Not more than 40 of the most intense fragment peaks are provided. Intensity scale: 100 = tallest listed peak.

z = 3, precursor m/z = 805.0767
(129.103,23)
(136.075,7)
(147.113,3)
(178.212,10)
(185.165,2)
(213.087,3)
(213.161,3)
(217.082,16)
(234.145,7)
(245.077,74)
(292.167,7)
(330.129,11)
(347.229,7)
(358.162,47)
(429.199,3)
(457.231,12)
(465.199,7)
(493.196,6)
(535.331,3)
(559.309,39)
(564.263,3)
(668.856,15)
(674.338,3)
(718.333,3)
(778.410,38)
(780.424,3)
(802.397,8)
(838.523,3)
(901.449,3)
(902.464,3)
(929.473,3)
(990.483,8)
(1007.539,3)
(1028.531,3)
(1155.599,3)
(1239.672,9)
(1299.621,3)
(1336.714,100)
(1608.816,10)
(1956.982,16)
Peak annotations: {"147.113": "y1+", "234.145": "y2+", "347.229": "y3+", "559.309": "y5+", "674.338": "y6+", "802.397": "y7+", "1239.672": "y11+", "1336.714": "y12+", "668.856": "y12++", "929.473": "y16++", "1956.982": "y17+", "1028.531": "y18++", "245.077": "b2+", "358.162": "b3+", "457.231": "b4+", "129.103": "y1-H2O+", "217.082": "a2+", "185.165": "int(IV-CO)", "213.087": "int(DP)", "213.161": "int(IV)", "292.167": "int(YK)", "330.129": "int(VDD)", "429.199": "int(VVDD)", "493.196": "int(VDDY)", "136.075": "immonium Y"}
Peptide: DEIVVDDYKPPQIVQDPDLSK
Chance of being right: 99%
Mods: none
Calculated monoisotopic mass: 2412.2060 Da
Precursor mass error: +0.9 ppm
Intensity explained: 81%
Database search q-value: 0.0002
Order taken from the database: D1-E2, D6-K9, P11-V14, P17-D18

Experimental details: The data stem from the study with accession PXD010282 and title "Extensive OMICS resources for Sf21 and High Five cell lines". The study covers Spodoptera frugiperda and Trichoplusia ni. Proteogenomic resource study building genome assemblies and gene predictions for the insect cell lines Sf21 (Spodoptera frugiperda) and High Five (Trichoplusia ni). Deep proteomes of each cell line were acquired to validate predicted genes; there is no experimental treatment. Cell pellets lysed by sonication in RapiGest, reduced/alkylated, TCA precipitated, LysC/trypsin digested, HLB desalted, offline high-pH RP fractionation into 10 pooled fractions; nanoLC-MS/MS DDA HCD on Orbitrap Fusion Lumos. Conditions of this sample: strain: High Five; material: cells; extract: tryptic peptides, high pH reversed-phase prefractionated; method: MaxQuant Andromeda peak list, HCD FTMS. Protease used: trypsin. The peak lists were processed by MaxQuant, which moves fragments of known charge to their 1+ m/z.